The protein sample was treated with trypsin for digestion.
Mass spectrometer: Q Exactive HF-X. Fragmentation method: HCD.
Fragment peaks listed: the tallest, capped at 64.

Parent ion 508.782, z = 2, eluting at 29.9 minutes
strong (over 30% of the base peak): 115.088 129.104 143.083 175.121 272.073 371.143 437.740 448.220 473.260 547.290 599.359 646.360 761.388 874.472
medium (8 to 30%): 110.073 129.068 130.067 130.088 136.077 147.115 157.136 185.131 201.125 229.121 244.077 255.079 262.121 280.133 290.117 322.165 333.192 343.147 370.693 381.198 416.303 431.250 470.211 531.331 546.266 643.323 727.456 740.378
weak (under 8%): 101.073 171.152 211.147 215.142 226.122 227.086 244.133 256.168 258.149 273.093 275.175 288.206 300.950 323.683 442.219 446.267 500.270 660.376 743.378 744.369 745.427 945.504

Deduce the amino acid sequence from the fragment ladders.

Precursor: m/z 508.782; charge: 2+; neutral mass: 1015.549 Da.

y ions: C-terminus first, starting mass water plus a proton (19.018):
y1 175.121: +156.103 = R
y2 288.206: +113.085 = L/I
y3 416.303: +128.097 = K
y4 531.331: +115.028 = D
y5 646.360: +115.029 = D
y6 761.388: +115.028 = D
y7 874.472: +113.084 = L/I
y8 945.504: +71.032 = A
Final y -> MH+: 71.05 = A

b series, N-terminal residue first, counted from a proton (1.007):
b2 143.083: +142.076 = a gap consistent with A + A
b3 256.168: +113.085 = L/I

Peptide matched to the spectrum: AALDDDKLR, computed mass 1015.530 Da. Caveat: nothing in these steps tells L from I.

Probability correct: 90%
Ion assignments: 175.12 (y1) | 288.21 (y2) | 416.30 (y3) | 531.33 (y4) | 646.36 (y5) | 323.68 (y5^2) | 761.39 (y6) | 381.20 (y6^2) | 874.47 (y7) | 437.74 (y7^2) | 945.50 (y8) | 473.26 (y8^2) | 143.08 (b2) | 256.17 (b3) | 743.38 (y6-18) | 115.09 (a2) | 500.27 (precursor-17^2)